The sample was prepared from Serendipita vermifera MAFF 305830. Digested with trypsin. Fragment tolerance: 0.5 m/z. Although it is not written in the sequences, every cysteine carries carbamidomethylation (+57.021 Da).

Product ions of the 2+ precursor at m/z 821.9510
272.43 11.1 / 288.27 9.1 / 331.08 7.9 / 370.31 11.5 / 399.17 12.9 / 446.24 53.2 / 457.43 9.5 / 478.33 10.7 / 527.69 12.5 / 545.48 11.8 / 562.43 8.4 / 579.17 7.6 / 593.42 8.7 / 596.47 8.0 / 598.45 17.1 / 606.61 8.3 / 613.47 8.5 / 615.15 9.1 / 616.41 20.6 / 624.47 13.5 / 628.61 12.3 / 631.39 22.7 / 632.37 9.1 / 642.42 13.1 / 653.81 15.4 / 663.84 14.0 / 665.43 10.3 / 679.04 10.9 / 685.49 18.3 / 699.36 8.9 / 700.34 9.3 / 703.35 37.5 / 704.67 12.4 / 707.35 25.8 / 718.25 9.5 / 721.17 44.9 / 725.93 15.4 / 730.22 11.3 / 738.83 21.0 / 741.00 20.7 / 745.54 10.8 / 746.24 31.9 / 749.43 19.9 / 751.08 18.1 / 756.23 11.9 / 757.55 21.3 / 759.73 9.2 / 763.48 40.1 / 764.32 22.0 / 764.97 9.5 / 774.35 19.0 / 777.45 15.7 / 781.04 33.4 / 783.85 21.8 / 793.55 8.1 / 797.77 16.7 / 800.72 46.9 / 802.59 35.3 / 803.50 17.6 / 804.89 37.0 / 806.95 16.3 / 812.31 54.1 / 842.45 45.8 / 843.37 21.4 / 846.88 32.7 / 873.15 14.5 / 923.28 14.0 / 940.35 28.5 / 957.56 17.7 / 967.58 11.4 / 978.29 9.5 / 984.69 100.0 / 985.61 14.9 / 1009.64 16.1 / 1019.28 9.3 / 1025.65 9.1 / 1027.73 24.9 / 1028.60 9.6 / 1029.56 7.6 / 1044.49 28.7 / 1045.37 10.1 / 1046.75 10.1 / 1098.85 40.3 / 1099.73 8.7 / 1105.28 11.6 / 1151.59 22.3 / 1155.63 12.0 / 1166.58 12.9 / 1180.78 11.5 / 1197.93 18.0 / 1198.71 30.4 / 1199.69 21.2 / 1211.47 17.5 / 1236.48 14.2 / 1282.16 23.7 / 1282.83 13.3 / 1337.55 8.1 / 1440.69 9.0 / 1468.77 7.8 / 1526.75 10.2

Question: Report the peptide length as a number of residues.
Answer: A total of 17 residues.

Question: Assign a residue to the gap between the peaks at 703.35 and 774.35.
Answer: The residue matching the gap of 71.00 is alanine (A), residue mass 71.04.

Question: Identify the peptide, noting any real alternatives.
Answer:
#1 AMLGATNPLASAVGTIR	99%

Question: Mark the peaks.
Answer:
- 984.69: y10
- 446.24: y4
- 721.17: y15++
- 1098.85: y11
- 703.35: y7
- 1027.73: b11
- 631.39: a7
- 757.55: y8-NH3
- 616.41: y6
- 774.35: y8
- 685.49: y7-H2O
- 598.45: y6-H2O
- 1009.64: b11-H2O
- 985.61: y10 isotope
- 642.42: b7-NH3
- 545.48: y5 or b6
- 1180.78: b13-NH3
- 1028.60: b11 isotope
- 288.27: y2 or a3
- 1099.73: y11 isotope
- 1468.77: b16

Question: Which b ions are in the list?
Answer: b11 and b16.

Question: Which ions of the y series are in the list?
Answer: y4, y6, y7, y8, y10, y11 and y15.

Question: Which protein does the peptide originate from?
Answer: Nucleoside diphosphate kinase (M408DRAFT_333283, A0A0C2W5M2), residues 93 to 109.

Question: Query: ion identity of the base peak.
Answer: The peak at m/z 984.69 is the ion y10, which here means the last 10 residues (PLASAVGTIR), charge 1+.